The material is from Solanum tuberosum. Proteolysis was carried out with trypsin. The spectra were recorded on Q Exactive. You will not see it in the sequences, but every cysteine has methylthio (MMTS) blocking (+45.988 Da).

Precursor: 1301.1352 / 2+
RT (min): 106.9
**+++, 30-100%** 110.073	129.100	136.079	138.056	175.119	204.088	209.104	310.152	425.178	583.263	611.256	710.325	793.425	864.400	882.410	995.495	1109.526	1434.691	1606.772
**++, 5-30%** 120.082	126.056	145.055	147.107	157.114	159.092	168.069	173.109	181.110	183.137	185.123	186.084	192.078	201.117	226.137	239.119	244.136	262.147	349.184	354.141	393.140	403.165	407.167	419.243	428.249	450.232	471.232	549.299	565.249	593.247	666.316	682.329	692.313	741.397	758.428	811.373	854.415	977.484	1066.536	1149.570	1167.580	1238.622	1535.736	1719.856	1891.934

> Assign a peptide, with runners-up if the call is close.
AHTDWVTAIATPIDNSDMIVTSSR, probability 0.99

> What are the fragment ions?
y1+ (175.119), y3+ (349.184), y4+ (450.232), y5+ (549.299), y7+ (793.425), y10+ (1109.526), y13+ (1434.691), y14+ (1535.736), y16+ (1719.856), y18+ (1891.934), b2+ (209.104), b3+ (310.152), b4+ (425.178), b5+ (611.256), b6+ (710.325), b7+ (811.373), b8+ (882.410), b9+ (995.495), b10+ (1066.536), b11+ (1167.580), b15+ (1606.772), b4-H2O+ (407.167), b5-H2O+ (593.247), b6-H2O+ (692.313), b8-H2O+ (864.400), b9-H2O+ (977.484), b11-H2O+ (1149.570), a2+ (181.110), a5+ (583.263), a6+ (682.329), a8+ (854.415), int. HTD (354.141), imm. H (110.073), imm. W (159.092)

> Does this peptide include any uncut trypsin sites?
No missed sites.

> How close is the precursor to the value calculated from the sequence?
m/z (calc) = 1301.1343; error = +0.7 ppm.

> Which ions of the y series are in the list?
y1, y3, y4, y5, y7, y10, y13, y14, y16 and y18.

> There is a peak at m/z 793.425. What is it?
Ion y7+ is the peak at m/z 793.425: the last 7 residues (MIVTSSR), charge 1+.